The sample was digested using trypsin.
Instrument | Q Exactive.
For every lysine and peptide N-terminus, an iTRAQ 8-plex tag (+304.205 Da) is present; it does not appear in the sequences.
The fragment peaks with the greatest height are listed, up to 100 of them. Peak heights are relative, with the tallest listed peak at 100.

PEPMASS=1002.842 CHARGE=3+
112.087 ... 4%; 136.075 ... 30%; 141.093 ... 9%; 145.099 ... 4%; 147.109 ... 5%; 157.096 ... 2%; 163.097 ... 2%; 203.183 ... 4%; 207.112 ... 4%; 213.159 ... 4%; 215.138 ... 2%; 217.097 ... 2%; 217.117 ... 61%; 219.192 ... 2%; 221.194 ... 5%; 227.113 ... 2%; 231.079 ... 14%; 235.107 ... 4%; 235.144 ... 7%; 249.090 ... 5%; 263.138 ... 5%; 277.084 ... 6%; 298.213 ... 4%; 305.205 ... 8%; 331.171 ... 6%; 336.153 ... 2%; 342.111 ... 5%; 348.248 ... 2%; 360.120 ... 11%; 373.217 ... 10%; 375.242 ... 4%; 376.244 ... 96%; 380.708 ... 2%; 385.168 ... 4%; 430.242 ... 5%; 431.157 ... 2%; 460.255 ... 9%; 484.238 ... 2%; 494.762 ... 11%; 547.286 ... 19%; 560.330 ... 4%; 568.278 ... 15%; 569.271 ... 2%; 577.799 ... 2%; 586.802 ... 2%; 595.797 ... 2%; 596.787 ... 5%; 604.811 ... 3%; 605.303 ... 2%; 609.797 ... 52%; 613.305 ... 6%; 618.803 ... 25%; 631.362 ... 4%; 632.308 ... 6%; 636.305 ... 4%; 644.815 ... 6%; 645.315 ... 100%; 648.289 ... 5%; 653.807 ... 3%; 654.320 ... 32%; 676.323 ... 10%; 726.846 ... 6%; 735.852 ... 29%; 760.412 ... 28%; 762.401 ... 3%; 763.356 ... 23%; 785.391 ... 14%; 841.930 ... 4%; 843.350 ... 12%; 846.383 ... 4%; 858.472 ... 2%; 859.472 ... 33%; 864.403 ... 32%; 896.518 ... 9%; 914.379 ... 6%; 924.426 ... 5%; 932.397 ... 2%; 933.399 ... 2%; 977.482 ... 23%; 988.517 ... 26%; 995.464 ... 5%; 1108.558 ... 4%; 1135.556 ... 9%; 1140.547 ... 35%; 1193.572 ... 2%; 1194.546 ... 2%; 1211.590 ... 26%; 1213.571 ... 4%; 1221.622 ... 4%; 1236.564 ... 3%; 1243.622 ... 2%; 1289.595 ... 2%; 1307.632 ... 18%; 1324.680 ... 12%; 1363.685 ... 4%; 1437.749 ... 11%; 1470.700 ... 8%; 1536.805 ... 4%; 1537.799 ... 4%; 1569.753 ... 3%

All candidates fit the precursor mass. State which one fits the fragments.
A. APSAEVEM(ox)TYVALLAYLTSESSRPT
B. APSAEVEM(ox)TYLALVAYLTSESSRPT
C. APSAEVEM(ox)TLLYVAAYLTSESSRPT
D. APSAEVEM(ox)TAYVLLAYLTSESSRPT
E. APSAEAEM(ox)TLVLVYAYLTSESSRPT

Selected: D, APSAEVEM(ox)TAYVLLAYLTSESSRPT.

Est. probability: 99%
Peak identities: imm R-NH3 112.09, imm Y 136.08, int AY-CO 207.11, int VL 213.16, int LT 215.14, y2 217.12, int M(ox)T-H2O 231.08, int AY 235.11, int YV-CO 235.14, int M(ox)T 249.09, int YV 263.14, int EM(ox) 277.08, int LLA 298.21, int SSR 331.17, int TAY 336.15, a1 348.25, y3 373.22, b1 376.24, int PSAE 385.17, y4 460.26, int PSAEV 484.24, y5 547.29, b3 560.33, b4 631.36, y12-NH3++ 654.32, y6 676.32, b5 760.41, y7 763.36, y15-NH3++ 841.93, y8-H2O 846.38, b6 859.47, y8 864.40, y9 977.48, b7 988.52, b8 1135.56, y10 1140.55, y11-H2O 1193.57, y11-NH3 1194.55, y11 1211.59, b10 1307.63, y12 1324.68, y13 1437.75, b11 1470.70, y14 1536.81, y14 isotope 1537.80, b12 1569.75